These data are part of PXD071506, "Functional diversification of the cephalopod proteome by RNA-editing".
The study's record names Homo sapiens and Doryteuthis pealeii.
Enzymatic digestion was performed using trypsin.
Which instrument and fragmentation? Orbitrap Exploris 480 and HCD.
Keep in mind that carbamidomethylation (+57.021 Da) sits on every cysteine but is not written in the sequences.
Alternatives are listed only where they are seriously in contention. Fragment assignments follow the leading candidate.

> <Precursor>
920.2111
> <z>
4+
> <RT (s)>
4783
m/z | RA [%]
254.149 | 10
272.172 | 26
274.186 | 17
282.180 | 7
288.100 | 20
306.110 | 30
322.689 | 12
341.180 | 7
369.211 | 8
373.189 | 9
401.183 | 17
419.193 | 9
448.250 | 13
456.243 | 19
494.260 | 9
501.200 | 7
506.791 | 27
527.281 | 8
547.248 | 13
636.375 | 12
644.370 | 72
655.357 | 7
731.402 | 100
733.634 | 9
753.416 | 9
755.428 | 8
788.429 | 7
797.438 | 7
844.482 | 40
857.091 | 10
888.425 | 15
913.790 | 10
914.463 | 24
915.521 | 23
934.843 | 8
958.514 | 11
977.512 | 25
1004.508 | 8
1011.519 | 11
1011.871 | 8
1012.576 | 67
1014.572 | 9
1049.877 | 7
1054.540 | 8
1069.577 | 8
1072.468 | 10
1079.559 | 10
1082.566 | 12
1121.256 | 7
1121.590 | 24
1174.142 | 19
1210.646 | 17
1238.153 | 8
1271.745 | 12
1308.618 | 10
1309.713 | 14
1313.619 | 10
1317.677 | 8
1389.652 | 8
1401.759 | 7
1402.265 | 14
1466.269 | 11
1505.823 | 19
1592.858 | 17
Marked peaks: 274.19 (y2 +VR), 448.25 (y4 +SS), 644.37 (y6 +PV), 322.69 (y6++), 731.40 (y7 +S), 844.48 (y8 +I), 915.52 (y9 +A), 1012.58 (y10 +P), 506.79 (y10++), 1308.62 (y12 +S[Phospho]E), 306.11 (b3 +AM[Oxidation]S), 419.19 (b4 +L), 547.25 (b5 +Q), 1210.65 (y12-H3PO4), 1309.71 (y13-H3PO4), 655.36 (y13-H3PO4++), 1505.82 (y15-H3PO4), 753.42 (y15-H3PO4++), 1592.86 (y16-H3PO4), 1174.14 (y23-H3PO4++), 1401.76 (y27-H3PO4++), 288.10 (b3-H2O), 401.18 (b4-H2O), 282.18 (internal PAI), 369.21 (internal PAIS), 456.24 (internal PTEK), 1402.27 (y27-H3PO4++ 13C)
Hits:
#1 AM[Oxidation]SLQCAPTEKPLSDTIKSPVVS[Phospho]EPAISPVSSVR (highly likely, 90%)
Theoretical neutral mass: 3676.8093 Da
Precursor error: +1.6 ppm
Explained intensity: 61%
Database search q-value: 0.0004
From protein: Neurofilament protein (NF220, Q25388)
Residues: 671-704
Measured neutral mass: 3676.815 Da